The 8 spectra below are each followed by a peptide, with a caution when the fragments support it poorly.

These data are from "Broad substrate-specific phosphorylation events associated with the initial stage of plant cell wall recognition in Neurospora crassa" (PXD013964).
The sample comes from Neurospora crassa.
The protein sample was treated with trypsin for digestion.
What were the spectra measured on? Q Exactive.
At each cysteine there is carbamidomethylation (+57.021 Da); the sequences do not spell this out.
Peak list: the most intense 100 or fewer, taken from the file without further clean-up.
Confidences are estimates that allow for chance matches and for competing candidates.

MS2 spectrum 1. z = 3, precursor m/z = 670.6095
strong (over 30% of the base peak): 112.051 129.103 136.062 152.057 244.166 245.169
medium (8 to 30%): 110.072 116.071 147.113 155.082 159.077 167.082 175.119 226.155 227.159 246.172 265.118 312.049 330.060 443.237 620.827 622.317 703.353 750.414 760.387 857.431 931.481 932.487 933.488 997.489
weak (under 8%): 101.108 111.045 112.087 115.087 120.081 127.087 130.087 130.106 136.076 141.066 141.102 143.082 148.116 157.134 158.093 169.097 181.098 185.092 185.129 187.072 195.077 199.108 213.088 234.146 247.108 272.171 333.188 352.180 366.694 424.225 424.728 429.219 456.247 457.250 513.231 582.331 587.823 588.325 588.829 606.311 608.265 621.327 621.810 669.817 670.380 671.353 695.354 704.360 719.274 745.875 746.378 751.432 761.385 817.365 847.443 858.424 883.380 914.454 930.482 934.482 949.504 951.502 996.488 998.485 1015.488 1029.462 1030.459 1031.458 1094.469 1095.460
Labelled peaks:
y1: 175.119
y4: 443.237
y5: 606.311
y6: 703.353
y6^2: 352.180
y7: 760.387
y8: 857.431
y8^2: 429.219
y9: 914.454
y10: 1095.460
b2: 159.077
y1-NH3: 158.093
y10-H3PO4: 997.489
b2-H2O: 141.066
b7-H2O: 608.265
imm R-NH3: 112.087
imm Y: 136.076
y6 iso1: 704.360
y7 iso1: 761.385
y10-H3PO4 iso1: 998.485
Rank 1: ASPGPSEDSST(+79.97)GPGPYGPNR
Conf.: about even, 40%
Alternative assignments: ASPGPS(+79.97)EDSSTGPGPYGPNR - less likely, 15%; ASPGPSEDSS(+79.97)TGPGPYGPNR - less likely, 10%; AS(+79.97)PGPSEDSSTGPGPYGPNR - less likely, 10%
The fragments leave the site open.

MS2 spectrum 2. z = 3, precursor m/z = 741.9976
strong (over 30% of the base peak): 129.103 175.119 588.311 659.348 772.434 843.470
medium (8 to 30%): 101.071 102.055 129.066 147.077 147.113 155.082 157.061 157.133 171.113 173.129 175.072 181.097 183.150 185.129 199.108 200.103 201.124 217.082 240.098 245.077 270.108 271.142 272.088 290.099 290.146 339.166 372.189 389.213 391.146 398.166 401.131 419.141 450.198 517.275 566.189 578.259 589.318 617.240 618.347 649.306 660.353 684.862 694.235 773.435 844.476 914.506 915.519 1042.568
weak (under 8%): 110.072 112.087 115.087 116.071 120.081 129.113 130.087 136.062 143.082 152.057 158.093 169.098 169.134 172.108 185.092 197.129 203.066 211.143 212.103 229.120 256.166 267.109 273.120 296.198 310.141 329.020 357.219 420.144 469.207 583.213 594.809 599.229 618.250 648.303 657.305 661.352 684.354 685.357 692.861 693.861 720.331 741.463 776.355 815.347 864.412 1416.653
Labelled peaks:
y1: 175.119
y2: 290.146
y3: 389.213
y4: 517.275
y5: 588.311
y6: 659.348
y7: 772.434
y8: 843.470
y9: 914.506
y10: 1042.568
b2: 175.072
b3: 290.099
b4: 419.141
b6: 617.240
b8: 815.347
y1-NH3: 158.093
y2-NH3: 273.120
y3-NH3: 372.189
b2-H2O: 157.061
b3-H2O: 272.088
b4-H2O: 401.131
b6-H2O: 599.229
a2: 147.077
a4: 391.146
int(AA-CO): 115.087
int(AA): 143.082
int(AL-CO): 157.133
int(PT-CO): 171.113
int(QA-CO): 172.108
int(PT-H2O): 181.097
int(AL): 185.129
int(PT): 199.108
int(QA): 200.103
int(SD): 203.066
int(DE-CO): 217.082
int(DE): 245.077
int(AAL): 256.166
int(QAA): 271.142
int(PTS(+79.97)AE): 566.189
imm Q: 101.071
imm E: 102.055
imm R-NH3: 112.087
imm R: 129.113
b4 iso1: 420.144
y5 iso1: 589.318
y6 iso1: 660.353
y6 iso2: 661.352
y7 iso1: 773.435
y8 iso1: 844.476
Rank 1: SSDEPTPTS(+79.97)AEQAALAAQVDR
Conf.: highly likely, 90%
Alternative assignments: SSDEPTPT(+79.97)SAEQAALAAQVDR - less likely, 5%
The fragments leave the site open.
Mods: phosphorylation on S9 | Calculated monoisotopic mass: 2222.9693 Da | Matched intensity: 71% | Cleavages seen: 15 of 20

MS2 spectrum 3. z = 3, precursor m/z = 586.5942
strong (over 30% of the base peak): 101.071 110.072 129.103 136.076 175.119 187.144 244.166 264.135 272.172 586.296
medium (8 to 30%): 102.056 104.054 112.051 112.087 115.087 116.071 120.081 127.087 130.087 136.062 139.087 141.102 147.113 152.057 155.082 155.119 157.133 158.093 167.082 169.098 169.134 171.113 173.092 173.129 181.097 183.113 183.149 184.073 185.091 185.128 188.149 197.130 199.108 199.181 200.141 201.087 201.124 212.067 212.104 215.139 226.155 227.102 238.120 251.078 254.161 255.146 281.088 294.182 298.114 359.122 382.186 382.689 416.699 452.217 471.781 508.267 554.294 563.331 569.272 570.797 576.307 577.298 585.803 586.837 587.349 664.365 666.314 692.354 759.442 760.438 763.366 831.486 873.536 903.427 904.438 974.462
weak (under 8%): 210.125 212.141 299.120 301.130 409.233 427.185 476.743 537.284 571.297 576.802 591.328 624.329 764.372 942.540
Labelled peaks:
y1: 175.119
y2: 272.172
y3: 409.233
y5: 666.314
y6: 763.366
y6^2: 382.186
b2: 215.139
y1-NH3: 158.093
y2-H2O: 254.161
y2-NH3: 255.146
y7-H3PO4^2: 416.699
y8-H3PO4: 903.427
y8-H3PO4^2: 452.217
y9-H3PO4: 974.462
b2-H2O: 197.130
a2: 187.144
int(QDD): 359.122
imm Q: 101.071
imm H: 110.072
imm R-NH3: 112.087
a2 iso1: 188.149
y6^2 iso1: 382.689
y6 iso1: 764.372
y8-H3PO4 iso1: 904.438
Rank 1: TLQDDLAAS(+79.97)PPCHPR
Conf.: almost certain, 99%
Mods: phosphorylation on S9 | Calculated monoisotopic mass: 1756.7604 Da | Matched intensity: 33% | Cleavages seen: 6 of 14

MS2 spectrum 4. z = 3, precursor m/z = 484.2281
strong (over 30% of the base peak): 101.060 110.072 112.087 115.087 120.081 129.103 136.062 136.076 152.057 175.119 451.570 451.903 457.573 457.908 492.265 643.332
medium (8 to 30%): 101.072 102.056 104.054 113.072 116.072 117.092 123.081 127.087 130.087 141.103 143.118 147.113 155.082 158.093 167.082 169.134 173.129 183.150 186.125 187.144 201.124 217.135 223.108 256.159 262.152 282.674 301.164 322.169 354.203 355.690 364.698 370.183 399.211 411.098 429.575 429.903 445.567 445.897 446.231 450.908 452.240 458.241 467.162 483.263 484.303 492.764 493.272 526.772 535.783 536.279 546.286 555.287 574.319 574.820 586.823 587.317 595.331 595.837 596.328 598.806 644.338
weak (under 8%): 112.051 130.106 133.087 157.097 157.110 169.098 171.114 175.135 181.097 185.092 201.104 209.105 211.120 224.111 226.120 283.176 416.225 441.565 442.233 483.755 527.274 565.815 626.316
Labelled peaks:
y1: 175.119
y2: 262.152
y3: 399.211
y4: 546.286
y5: 643.332
y5^2: 322.169
y8^2: 492.265
b3: 301.164
y1-H2O: 157.110
y1-NH3: 158.093
y5-NH3: 626.316
y9-H3PO4^2: 526.772
b4-H3PO4: 370.183
b7-H3PO4^2: 355.690
parent-H3PO4^3: 451.570
imm H: 110.072
imm R-NH3: 112.087
imm F: 120.081
parent-H3PO4^3 iso1: 451.903
parent-H3PO4^3 iso2: 452.240
y8^2 iso1: 492.764
y9-H3PO4^2 iso1: 527.274
y5 iso1: 644.338
Rank 1: GSRS(+79.97)PSRPFHSR
Conf.: almost certain, 99%
Mods: phosphorylation on S4 | Calculated monoisotopic mass: 1449.6627 Da | Matched intensity: 38% | Cleavages seen: 7 of 11

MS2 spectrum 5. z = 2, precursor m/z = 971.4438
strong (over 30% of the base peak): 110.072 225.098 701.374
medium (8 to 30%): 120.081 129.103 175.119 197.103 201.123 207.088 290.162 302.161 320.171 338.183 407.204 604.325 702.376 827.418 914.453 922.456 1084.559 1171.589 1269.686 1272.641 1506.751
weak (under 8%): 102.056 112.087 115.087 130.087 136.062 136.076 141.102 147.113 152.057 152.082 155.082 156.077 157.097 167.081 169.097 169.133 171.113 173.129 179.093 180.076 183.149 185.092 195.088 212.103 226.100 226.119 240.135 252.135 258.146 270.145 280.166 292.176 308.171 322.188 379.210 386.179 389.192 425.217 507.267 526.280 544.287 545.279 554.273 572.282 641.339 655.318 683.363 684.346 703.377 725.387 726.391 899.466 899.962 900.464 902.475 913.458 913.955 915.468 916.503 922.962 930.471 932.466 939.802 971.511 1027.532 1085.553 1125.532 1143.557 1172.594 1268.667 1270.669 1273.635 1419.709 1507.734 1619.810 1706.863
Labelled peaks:
y1: 175.119
y2: 322.188
y3: 379.210
y5: 507.267
y6: 604.325
y7: 701.374
b2: 225.098
b3: 338.183
b4: 425.217
b5: 572.282
b9: 930.471
y7-NH3: 684.346
y9-H3PO4: 827.418
y10-H3PO4: 914.453
y11-H3PO4: 1027.532
y12-H3PO4: 1084.559
y13-H3PO4: 1171.589
y14-H3PO4: 1272.641
y15-H3PO4: 1419.709
y16-H3PO4: 1506.751
y17-H3PO4: 1619.810
y18-H3PO4: 1706.863
b2-H2O: 207.088
b3-H2O: 320.171
b4-H2O: 407.204
b5-H2O: 554.273
b6-H2O: 655.318
b12-H3PO4: 1143.557
a2: 197.103
a5: 544.287
a9: 902.475
parent-H3PO4^2: 922.456
int(PG): 155.082
int(GL): 171.113
int(SI-CO): 173.129
int(SI): 201.123
int(PGA): 226.119
int(SGL-H2O): 240.135
int(PPG): 252.135
int(SGL): 258.146
imm H: 110.072
imm R-NH3: 112.087
imm F: 120.081
b2 iso1: 226.100
y7 iso1: 702.376
y7 iso2: 703.377
parent-H3PO4^2 iso1: 922.962
y12-H3PO4 iso1: 1085.553
y13-H3PO4 iso1: 1172.594
y14-H3PO4 iso1: 1273.635
Rank 1: HSISFTSGLSGS(+79.97)PPGAGFR
Conf.: highly likely, 95%
Mods: phosphorylation on S12 | Calculated monoisotopic mass: 1940.8782 Da | Matched intensity: 69% | Cleavages seen: 11 of 18

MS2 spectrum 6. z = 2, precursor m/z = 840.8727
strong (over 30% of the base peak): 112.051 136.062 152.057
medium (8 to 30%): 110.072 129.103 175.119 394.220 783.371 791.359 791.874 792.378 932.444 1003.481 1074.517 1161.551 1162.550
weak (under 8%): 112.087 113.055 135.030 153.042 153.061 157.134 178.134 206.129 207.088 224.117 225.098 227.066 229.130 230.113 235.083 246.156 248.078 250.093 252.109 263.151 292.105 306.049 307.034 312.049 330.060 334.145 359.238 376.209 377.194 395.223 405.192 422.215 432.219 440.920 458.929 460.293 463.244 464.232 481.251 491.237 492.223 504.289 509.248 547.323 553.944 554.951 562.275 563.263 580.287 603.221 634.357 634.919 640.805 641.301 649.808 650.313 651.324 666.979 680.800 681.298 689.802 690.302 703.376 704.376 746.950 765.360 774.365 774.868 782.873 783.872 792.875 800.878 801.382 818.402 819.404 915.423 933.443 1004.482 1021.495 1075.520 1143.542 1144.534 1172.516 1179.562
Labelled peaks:
y1: 175.119
y2: 246.156
y3: 359.238
y4: 460.293
y5: 547.323
y6: 634.357
y11: 1172.516
b4: 422.215
b5: 509.248
b6: 580.287
b8: 765.360
y2-NH3: 229.130
y7-H3PO4: 703.376
y8-H3PO4: 818.402
y9-H3PO4: 932.444
y10-H3PO4: 1003.481
y11-H3PO4: 1074.517
y12-H3PO4: 1161.551
y13-H3PO4^2: 649.808
y13-H2O^2: 689.802
b4-NH3: 405.192
b5-H2O: 491.237
b5-NH3: 492.223
b6-H2O: 562.275
b6-NH3: 563.263
a4: 394.220
a5: 481.251
parent-H3PO4^2: 791.874
int(SAA): 230.113
imm H: 110.072
imm R-NH3: 112.087
a4 iso1: 395.223
y13-H3PO4^2 iso1: 650.313
y13-H2O^2 iso1: 690.302
y7-H3PO4 iso1: 704.376
parent-H3PO4^2 iso1: 792.378
parent-H3PO4^2 iso2: 792.875
y8-H3PO4 iso1: 819.404
y9-H3PO4 iso1: 933.443
y10-H3PO4 iso1: 1004.482
y11-H3PO4 iso1: 1075.520
y12-H3PO4 iso1: 1162.550
Rank 1: LGNHSAANDS(+79.97)SSTIAR
Conf.: highly likely, 95%
Mods: phosphorylation on S10 | Calculated monoisotopic mass: 1679.7264 Da | Matched intensity: 42% | Cleavages seen: 10 of 15

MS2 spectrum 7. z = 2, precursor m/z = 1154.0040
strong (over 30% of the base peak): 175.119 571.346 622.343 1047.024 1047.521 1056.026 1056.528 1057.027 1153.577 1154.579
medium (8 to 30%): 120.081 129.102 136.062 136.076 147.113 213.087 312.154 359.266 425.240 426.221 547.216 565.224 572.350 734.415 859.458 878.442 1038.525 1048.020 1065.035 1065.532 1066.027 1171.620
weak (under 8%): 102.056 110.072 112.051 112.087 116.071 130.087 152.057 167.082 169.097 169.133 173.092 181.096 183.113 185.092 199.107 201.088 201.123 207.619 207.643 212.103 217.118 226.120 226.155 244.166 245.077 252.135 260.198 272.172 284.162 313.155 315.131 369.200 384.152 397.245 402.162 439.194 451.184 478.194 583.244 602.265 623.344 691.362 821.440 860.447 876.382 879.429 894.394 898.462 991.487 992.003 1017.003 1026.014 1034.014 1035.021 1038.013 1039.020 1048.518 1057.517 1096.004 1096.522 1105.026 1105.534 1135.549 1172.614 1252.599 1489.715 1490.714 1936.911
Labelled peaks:
y1: 175.119
y3: 369.200
y4: 426.221
y6: 622.343
y7-H3PO4: 691.362
y9-H3PO4: 859.458
y10-NH3: 1096.522
b11-H3PO4: 1252.599
a1: 102.056
parent-H3PO4^2: 1105.026
imm H: 110.072
imm R-NH3: 112.087
imm F: 120.081
imm Y: 136.076
y6 iso1: 623.344
parent-H3PO4^2 iso1: 1105.534
Rank 1: ES(+79.97)VSFYNTVSRPAS(+79.97)PVGGHR
Conf.: about even, 50%
Alternative assignments: ESVS(+79.97)FYNTVSRPAS(+79.97)PVGGHR - less likely, 35%
The fragments leave the site open.

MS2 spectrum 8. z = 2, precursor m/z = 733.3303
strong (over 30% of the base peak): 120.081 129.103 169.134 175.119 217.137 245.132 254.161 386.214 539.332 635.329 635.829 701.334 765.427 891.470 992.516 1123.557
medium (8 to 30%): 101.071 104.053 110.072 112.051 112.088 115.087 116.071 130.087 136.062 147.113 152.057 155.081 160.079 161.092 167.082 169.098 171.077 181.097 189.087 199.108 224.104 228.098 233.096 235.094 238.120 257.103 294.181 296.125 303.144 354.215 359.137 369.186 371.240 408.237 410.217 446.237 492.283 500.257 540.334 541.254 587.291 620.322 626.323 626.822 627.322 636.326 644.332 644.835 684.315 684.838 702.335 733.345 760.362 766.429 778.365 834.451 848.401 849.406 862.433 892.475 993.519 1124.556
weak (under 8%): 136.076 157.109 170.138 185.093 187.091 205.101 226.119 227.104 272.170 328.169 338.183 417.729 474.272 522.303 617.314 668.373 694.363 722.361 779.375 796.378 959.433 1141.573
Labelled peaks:
y1: 175.119
y3: 371.240
y5: 539.332
y6: 668.373
y7: 765.427
b2: 245.132
y1-H2O: 157.109
y3-NH3: 354.215
y5-NH3: 522.303
y8-H3PO4: 834.451
y8-H3PO4^2: 417.729
y9-H3PO4: 891.470
y9-H3PO4^2: 446.237
y10-H3PO4: 992.516
y11-H3PO4: 1123.557
a2: 217.137
imm M: 104.053
imm R-NH3: 112.088
y5 iso1: 540.334
y7 iso1: 766.429
y9-H3PO4 iso1: 892.475
y10-H3PO4 iso1: 993.519
y11-H3PO4 iso1: 1124.556
Rank 1: IMMTGS(+79.97)PEPAPVR
Conf.: almost certain, 99%
Mods: phosphorylation on S6 | Calculated monoisotopic mass: 1464.6506 Da | Matched intensity: 36% | Cleavages seen: 6 of 12